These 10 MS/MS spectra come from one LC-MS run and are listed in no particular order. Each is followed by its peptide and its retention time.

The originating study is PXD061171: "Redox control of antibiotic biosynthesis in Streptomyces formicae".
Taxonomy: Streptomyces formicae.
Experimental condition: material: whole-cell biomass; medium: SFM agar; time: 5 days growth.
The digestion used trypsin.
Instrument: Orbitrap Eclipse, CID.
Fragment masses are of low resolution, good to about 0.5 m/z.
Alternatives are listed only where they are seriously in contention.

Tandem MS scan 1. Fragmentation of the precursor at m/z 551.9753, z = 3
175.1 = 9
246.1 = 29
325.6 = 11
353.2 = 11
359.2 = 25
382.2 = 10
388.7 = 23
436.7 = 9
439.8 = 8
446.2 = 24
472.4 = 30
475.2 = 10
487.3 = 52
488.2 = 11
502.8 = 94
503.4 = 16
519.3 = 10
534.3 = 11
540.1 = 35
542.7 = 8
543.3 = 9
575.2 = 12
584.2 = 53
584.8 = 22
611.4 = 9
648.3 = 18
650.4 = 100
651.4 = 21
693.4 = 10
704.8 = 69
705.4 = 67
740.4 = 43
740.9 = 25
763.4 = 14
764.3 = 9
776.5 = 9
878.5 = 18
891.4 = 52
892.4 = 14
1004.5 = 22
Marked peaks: {"y1": 175.1, "y2": 246.1, "y5++": 325.6, "b4++": 353.2, "y3": 359.2, "y6++": 382.2, "b5++": 388.7, "y7++": 439.8, "b6++": 446.2, "y8++": 475.2, "y4": 487.3, "y4 iso1": 488.2, "b7++": 502.8, "b2": 519.3, "y9++": 540.1, "b8-H2O++": 575.2, "b8++": 584.2, "b9++": 648.3, "y5": 650.4, "y5 iso1": 651.4, "b10++": 704.8, "b4": 705.4, "b11++": 740.4, "y6": 763.4, "y6 iso1": 764.3, "b5": 776.5, "y7": 878.5, "b6": 891.4, "b6 iso1": 892.4, "b7": 1004.5}
Shortlist:
  (tmtpro)-TLGEADLYQLAR | high
Retention time: 76.8 min

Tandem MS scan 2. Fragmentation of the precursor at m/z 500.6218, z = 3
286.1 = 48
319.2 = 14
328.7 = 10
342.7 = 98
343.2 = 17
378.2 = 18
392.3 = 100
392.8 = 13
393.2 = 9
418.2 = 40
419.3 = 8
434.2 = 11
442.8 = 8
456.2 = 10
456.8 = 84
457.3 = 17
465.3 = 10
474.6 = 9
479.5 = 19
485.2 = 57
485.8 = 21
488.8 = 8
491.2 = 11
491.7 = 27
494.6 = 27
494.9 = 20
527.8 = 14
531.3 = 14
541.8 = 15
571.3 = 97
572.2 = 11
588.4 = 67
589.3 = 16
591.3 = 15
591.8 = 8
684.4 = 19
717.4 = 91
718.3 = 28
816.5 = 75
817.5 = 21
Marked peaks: {"y3": 319.2, "b3++": 342.7, "b4++": 392.3, "y4": 418.2, "y4 iso1": 419.3, "b1": 434.2, "b5++": 456.8, "y9++": 465.3, "b6++": 485.2, "precursor-H2O+++": 494.6, "y5": 531.3, "b7++": 541.8, "b2": 571.3, "b2 iso1": 572.2, "y6": 588.4, "y6 iso1": 589.3, "b8++": 591.3, "b3": 684.4, "y7": 717.4, "y7 iso1": 718.3, "y8": 816.5, "y8 iso1": 817.5}
Shortlist:
  (tmtpro)-EHIVEGIVSGR | high
Retention time: 59.7 min

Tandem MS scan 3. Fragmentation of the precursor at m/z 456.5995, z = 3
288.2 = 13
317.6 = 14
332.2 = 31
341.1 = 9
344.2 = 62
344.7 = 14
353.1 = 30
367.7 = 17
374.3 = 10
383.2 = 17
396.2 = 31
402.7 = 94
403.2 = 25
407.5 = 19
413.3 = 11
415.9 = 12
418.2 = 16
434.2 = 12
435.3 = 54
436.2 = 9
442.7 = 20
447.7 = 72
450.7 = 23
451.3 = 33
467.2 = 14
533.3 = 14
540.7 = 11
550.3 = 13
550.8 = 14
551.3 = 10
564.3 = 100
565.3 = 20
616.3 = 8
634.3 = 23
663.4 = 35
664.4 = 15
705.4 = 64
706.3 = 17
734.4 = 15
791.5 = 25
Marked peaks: {"y2": 288.2, "y5++": 332.2, "b4-H2O++": 344.2, "b4++": 353.1, "y6++": 367.7, "b5++": 402.7, "y7++ or y3-NH3": 418.2, "b1": 434.2, "y3": 435.3, "y3 iso1": 436.2, "precursor-H2O+++": 450.7, "b6++": 467.2, "b2": 533.3, "b7++": 540.7, "y4": 564.3, "y4 iso1": 565.3, "b3-H2O": 616.3, "b3": 634.3, "y5": 663.4, "y5 iso1": 664.4, "b4": 705.4, "b4 iso1": 706.3, "y6": 734.4}
Shortlist:
  (tmtpro)-EVTAVEFLR | high
Retention time: 78.0 min

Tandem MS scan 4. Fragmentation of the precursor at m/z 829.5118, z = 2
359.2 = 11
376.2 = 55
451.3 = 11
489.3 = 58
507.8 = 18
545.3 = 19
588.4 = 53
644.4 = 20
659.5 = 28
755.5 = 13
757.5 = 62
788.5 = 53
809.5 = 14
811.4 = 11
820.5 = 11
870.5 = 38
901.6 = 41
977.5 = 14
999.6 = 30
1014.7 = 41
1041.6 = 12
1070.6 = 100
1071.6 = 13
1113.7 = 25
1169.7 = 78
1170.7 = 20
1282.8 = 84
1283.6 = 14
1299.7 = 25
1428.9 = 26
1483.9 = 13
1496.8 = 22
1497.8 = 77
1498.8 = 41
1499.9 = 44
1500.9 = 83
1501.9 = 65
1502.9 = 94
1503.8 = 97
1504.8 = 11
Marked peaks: {"y3": 359.2, "b1": 376.2, "b2": 489.3, "y5": 545.3, "b3": 588.4, "y6": 644.4, "b4": 659.5, "y7": 757.5, "b5": 788.5, "precursor-H2O++": 820.5, "y8": 870.5, "b6": 901.6, "y9": 999.6, "b7": 1014.7, "y10": 1070.6, "y10 iso1": 1071.6, "b8": 1113.7, "y11": 1169.7, "y12": 1282.8, "y12 iso1": 1283.6, "b10": 1299.7, "b12": 1483.9}
Shortlist:
  (tmtpro)-ALVAEIIVGELAR | high
Retention time: 109.4 min

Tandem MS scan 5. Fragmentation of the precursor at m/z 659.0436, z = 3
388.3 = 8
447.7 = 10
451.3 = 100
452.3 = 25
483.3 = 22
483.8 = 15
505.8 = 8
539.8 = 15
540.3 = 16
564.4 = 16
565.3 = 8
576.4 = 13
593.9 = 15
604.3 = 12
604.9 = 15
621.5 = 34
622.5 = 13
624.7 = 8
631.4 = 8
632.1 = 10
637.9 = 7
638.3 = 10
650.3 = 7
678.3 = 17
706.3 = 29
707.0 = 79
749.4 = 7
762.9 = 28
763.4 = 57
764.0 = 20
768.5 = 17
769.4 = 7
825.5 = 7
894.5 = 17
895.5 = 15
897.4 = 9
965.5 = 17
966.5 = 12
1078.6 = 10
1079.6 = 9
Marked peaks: {"b6++": 447.7, "y1": 451.3, "y1 iso1": 452.3, "b7++": 483.3, "y6++": 505.8, "b8++": 539.8, "y2": 564.4, "y2 iso1": 565.3, "b9++ or y3-NH3": 604.3, "y3": 621.5, "y3 iso1": 622.5, "b10++": 678.3, "b11++": 706.3, "b12++ or y12-H2O++": 762.9, "y4": 768.5, "y4 iso1": 769.4, "b6": 894.5, "y5": 897.4, "b7": 965.5, "b7 iso1": 966.5, "b8": 1078.6}
Shortlist:
  (tmtpro)-QFASGVALEM(ox)GLK(tmtpro) | high
Retention time: 76.2 min

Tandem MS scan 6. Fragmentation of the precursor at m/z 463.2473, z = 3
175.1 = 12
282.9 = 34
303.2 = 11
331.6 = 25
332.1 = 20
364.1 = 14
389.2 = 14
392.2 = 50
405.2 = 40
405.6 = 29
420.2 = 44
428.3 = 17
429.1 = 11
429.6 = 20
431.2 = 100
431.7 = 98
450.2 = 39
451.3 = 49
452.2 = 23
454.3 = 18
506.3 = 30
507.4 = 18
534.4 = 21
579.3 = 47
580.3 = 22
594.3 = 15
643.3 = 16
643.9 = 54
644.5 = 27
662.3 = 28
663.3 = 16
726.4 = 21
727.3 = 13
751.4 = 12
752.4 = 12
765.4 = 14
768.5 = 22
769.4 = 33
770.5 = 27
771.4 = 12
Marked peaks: {"y1": 175.1, "y3": 303.2, "y6++": 364.1, "b4++": 405.2, "y4": 450.2, "a2": 506.3, "b6-H2O++ or b2": 534.4, "y5": 579.3, "y5 iso1": 580.3, "b3": 662.3, "y6": 726.4}
Shortlist:
  (tmtpro)-TQQFEFAGR | high
Retention time: 59.2 min

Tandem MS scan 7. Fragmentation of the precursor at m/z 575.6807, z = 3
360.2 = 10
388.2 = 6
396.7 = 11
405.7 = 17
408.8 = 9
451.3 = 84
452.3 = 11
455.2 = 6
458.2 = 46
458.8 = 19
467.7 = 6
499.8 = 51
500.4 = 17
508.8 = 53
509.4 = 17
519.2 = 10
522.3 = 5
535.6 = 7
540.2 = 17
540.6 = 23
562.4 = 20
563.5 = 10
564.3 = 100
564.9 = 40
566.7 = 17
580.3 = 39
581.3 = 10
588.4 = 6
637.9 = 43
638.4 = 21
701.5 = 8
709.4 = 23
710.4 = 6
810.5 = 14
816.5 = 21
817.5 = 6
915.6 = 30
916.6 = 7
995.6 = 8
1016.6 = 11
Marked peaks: {"y4++": 405.7, "b5++": 408.8, "y1": 451.3, "y1 iso1": 452.3, "y5++": 455.2, "b6++": 458.2, "b7-H2O++": 499.8, "b7++": 508.8, "y2-H2O": 562.4, "b8-H2O++": 564.3, "y2": 580.3, "y2 iso1": 581.3, "b3": 588.4, "b9++": 637.9, "b4": 701.5, "y3": 709.4, "y3 iso1": 710.4, "y4": 810.5, "b5": 816.5, "b5 iso1": 817.5, "b6": 915.6, "b6 iso1": 916.6, "b7": 1016.6}
Shortlist:
  (tmtpro)-VIALDVTEEK(tmtpro) | high
Retention time: 78.2 min

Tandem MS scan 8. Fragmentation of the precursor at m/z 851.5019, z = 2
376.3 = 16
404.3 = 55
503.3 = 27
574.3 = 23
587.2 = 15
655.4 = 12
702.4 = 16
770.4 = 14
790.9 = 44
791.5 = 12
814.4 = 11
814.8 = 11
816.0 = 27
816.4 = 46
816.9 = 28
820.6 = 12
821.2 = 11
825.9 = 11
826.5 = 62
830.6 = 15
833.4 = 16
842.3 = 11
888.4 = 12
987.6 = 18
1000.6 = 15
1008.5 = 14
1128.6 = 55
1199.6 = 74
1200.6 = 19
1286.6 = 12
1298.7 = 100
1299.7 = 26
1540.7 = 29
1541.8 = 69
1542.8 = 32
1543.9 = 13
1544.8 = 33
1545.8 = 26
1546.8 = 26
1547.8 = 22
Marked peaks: {"a1": 376.3, "b1": 404.3, "b2": 503.3, "b3": 574.3, "b5": 702.4, "y7": 814.4, "precursor-H2O++": 842.3, "b7": 888.4, "b8": 987.6, "y9": 1000.6, "y11": 1128.6, "y12": 1199.6, "y12 iso1": 1200.6, "b10": 1286.6, "y13": 1298.7, "y13 iso1": 1299.7}
Shortlist:
  (tmtpro)-VVAGAGEVWLIGAR | high
Retention time: 89.2 min

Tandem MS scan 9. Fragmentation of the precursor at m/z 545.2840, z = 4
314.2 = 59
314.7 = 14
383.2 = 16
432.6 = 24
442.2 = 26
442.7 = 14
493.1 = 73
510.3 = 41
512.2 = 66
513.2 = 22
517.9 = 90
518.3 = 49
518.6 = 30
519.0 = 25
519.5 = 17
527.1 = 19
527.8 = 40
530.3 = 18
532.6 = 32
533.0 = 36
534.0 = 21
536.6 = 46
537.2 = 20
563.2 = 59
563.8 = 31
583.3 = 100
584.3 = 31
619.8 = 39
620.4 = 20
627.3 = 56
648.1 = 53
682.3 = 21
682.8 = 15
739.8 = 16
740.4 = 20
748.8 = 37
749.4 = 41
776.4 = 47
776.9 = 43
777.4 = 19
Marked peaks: {"b3++ or y9+++": 314.2, "y3": 383.2, "y13+++": 432.6, "b1": 442.2, "b5++ or y8++": 442.7, "y4": 512.2, "y10++": 527.1, "y11++ or b8++": 563.2, "y5": 583.3, "y5 iso1": 584.3, "b3": 627.3, "y13++": 648.1, "y6": 682.3, "b11-H2O++": 682.8, "b12-H2O++": 739.8, "b12++": 749.4, "y15++": 776.4}
Shortlist:
  (tmtpro)-HANPC(cam)GIAIGSNVAEAHR | high
Retention time: 49.0 min

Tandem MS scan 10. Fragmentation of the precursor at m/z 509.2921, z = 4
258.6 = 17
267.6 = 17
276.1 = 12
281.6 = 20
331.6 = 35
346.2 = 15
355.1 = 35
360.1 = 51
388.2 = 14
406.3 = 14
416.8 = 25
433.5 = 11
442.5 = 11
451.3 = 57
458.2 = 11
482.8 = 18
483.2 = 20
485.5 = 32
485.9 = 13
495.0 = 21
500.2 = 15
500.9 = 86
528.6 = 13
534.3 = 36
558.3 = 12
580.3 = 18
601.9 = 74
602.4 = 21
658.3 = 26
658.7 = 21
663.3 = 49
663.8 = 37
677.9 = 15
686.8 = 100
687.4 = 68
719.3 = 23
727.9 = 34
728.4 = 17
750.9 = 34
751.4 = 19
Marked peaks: {"b1": 406.3, "y1": 451.3, "b2": 534.3, "y7++": 558.3, "y2": 580.3, "y8++": 601.9, "y9++": 658.3, "b10++": 663.3, "y10++": 686.8, "b4": 719.3, "b11++": 727.9, "y11++": 750.9}
Shortlist:
  (tmtpro)-TQQGLSLHGVEEK(tmtpro) | high
Retention time: 57.4 min